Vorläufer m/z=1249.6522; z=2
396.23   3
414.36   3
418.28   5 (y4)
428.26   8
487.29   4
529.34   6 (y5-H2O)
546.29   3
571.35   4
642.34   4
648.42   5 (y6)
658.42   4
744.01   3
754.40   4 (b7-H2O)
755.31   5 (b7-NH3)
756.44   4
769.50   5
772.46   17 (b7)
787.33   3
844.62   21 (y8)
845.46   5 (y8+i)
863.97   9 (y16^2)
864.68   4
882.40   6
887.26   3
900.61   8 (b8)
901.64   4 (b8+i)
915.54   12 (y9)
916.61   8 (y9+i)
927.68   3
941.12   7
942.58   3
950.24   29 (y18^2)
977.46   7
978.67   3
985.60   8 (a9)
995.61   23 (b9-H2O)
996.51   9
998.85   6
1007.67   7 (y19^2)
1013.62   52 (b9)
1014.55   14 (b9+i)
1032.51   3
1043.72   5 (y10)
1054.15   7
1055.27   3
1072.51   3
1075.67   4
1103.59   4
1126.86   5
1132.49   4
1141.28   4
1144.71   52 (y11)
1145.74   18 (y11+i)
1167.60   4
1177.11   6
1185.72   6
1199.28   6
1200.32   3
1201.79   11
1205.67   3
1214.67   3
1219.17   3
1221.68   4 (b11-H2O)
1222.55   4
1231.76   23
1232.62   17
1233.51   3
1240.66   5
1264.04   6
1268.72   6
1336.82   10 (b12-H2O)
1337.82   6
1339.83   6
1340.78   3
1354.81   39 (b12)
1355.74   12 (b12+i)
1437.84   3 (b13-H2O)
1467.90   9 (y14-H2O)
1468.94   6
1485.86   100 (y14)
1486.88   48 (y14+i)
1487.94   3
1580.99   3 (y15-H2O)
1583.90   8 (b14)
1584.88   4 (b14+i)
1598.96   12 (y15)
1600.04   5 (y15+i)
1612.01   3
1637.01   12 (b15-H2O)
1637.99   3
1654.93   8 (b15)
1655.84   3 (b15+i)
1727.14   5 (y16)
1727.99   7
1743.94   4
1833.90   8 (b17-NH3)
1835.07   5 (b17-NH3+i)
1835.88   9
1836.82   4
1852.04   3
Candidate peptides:
- LLEEN(deam)GDKIPEDTKAPVTESIAK	very likely
Modifications: deamidation on N5
Monoisotopic mass: 2497.2799 Da
Precursor mass error: +4.0 ppm
Matched intensity: 67%
Backbone bonds with an ion: 11 of 22
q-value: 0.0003
Source protein: Chaperone protein DnaK (dnaK, U1FCX6)
Protein positions: 521-543
Neutral mass: 2497.290 Da
Order not shown by the fragments: L1-E4, G6-D7, P10-D12, P16-V17, T18-E19, S20-K23

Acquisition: The sample was obtained from Cutibacterium granulosum DSM 20700. Proteins were digested with trypsin. Recorded with CID fragmentation (instrument: Orbitrap Fusion Lumos). The fragment scans are low resolution (about ±0.5 m/z).